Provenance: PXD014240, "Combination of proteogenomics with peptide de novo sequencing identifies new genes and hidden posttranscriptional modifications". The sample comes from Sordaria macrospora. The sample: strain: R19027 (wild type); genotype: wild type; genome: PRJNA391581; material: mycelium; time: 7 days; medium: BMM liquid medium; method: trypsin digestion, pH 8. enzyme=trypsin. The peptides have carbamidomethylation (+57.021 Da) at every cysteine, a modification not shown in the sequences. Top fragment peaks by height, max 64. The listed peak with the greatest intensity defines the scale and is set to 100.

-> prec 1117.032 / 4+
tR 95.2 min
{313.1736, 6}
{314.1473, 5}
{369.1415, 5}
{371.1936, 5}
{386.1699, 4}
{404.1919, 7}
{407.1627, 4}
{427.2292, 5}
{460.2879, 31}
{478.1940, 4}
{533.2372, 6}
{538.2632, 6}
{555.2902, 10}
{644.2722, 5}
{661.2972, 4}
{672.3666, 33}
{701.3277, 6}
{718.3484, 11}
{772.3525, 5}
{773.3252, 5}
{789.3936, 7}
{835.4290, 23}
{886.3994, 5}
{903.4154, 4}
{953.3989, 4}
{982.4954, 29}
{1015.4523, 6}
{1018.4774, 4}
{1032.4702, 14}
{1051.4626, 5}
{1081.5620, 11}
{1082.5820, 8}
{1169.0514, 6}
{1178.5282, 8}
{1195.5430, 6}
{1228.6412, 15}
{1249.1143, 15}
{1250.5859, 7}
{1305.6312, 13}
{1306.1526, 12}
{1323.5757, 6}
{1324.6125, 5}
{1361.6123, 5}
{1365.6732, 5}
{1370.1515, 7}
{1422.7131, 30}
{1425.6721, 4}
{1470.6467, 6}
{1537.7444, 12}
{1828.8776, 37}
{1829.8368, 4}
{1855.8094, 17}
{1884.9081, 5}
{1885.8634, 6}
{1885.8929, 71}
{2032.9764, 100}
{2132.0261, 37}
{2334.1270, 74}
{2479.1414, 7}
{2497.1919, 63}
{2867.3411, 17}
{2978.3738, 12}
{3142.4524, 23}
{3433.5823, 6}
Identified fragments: 460.2879 -> y4 | 672.3666 -> y6 | 835.4290 -> y7 | 982.4954 -> y8 | 1081.5620 -> y9 | 1228.6412 -> y10 | 1365.6732 -> y11 | 1422.7131 -> y12 | 1537.7444 -> y13 | 1828.8776 -> y16 | 1885.8929 -> y17 | 2032.9764 -> y18 | 2132.0261 -> y19 | 2334.1270 -> y21 | 2497.1919 -> y22 | 1249.1143 -> y22^2 | 1305.6312 -> y23^2 | 1370.1515 -> y24^2 | 2867.3411 -> y25 | 3142.4524 -> y27 | 3433.5823 -> y29 | 427.2292 -> b4 | 555.2902 -> b5 | 718.3484 -> b6 | 789.3936 -> b7 | 903.4154 -> b8 | 1032.4702 -> b9 | 1195.5430 -> b10 | 1323.5757 -> b11 | 1470.6467 -> b12 | 1855.8094 -> b15 | 2479.1414 -> y22-H2O | 1425.6721 -> y25-NH3^2 | 2978.3738 -> y26-NH3 | 1829.8368 -> y31-H2O^2 | 538.2632 -> b5-NH3 | 701.3277 -> b6-NH3 | 772.3525 -> b7-NH3 | 886.3994 -> b8-NH3 | 1015.4523 -> b9-NH3 | 1178.5282 -> b10-NH3 | 314.1473 -> int QAN | 371.1936 -> int QEL | 404.1919 -> int QFQ | 478.1940 -> int YANE | 533.2372 -> int FQQE
Putative peptide: LQANQYANEYQFQQELYTTVFGPGHDGHFVFYPDALTR [0.99]
Modifications: none | Elemental formula: C206H286N52O61 | Theoretical neutral mass: 4464.0876 Da | Share of listed intensity explained: 89% | Bond coverage: 27 of 37 | From protein: CPAF-like PDZ domain-containing protein (SMACR_03039, A0A8S8ZQZ6) | Species: Sordaria macrospora | Precursor neutral mass: 4464.099 Da